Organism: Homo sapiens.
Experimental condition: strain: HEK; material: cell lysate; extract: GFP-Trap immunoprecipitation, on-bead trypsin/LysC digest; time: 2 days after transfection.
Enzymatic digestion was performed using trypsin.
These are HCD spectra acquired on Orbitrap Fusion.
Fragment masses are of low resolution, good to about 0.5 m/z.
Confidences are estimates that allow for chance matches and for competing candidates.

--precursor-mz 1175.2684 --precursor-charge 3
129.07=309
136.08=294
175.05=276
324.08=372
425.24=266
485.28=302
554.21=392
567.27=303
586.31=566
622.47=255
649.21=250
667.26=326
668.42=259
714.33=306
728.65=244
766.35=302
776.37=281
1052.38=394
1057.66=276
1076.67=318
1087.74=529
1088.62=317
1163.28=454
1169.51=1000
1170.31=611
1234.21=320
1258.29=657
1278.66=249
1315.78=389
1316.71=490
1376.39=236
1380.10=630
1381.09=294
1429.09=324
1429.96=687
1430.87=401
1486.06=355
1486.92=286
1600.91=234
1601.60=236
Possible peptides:
1) EGHTEIVQDLLDAGTYVNIPDRSGDTVLIGAVR 0.90
PTMs: none | Chemical formula: C152H247N43O53 | Calculated monoisotopic mass: 3522.7954 Da | Precursor error: -3.4 ppm | Explained intensity: 50% | Backbone bonds with an ion: 11 of 32 | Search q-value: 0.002 | Protein: Kinase D-interacting substrate of 220 kDa (KIDINS220, Q9ULH0) | Taxon: Homo sapiens | Neutral mass: 3522.783 Da | Order not fixed by the main ion series: E1-H3, L10-A13, G14-I19, P20-D21, R22-V32
Fragment ions:
129.07=309 [?]
136.08=294 [imm Y]
175.05=276 [y1]
324.08=372 [b3]
425.24=266 [b4]
485.28=302 [?]
554.21=392 [b5]
567.27=303 [?]
586.31=566 [?]
622.47=255 [y12(2+)]
649.21=250 [b6-18 or y18(3+)]
667.26=326 [b6]
668.42=259 [?]
714.33=306 [?]
728.65=244 [y14(2+)]
766.35=302 [b7]
776.37=281 [?]
1052.38=394 [y20(2+)]
1057.66=276 [?]
1076.67=318 [?]
1087.74=529 [y21(2+) or y11]
1088.62=317 [?]
1163.28=454 [?]
1169.51=1000 [precursor-18(3+)]
1170.31=611 [?]
1234.21=320 [?]
1258.29=657 [y24(2+)]
1278.66=249 [?]
1315.78=389 [y25(2+)]
1316.71=490 [?]
1376.39=236 [?]
1380.10=630 [y26(2+)]
1381.09=294 [?]
1429.09=324 [y27(2+)]
1429.96=687 [?]
1430.87=401 [?]
1486.06=355 [y28(2+)]
1486.92=286 [?]
1600.91=234 [y30(2+)]
1601.60=236 [?]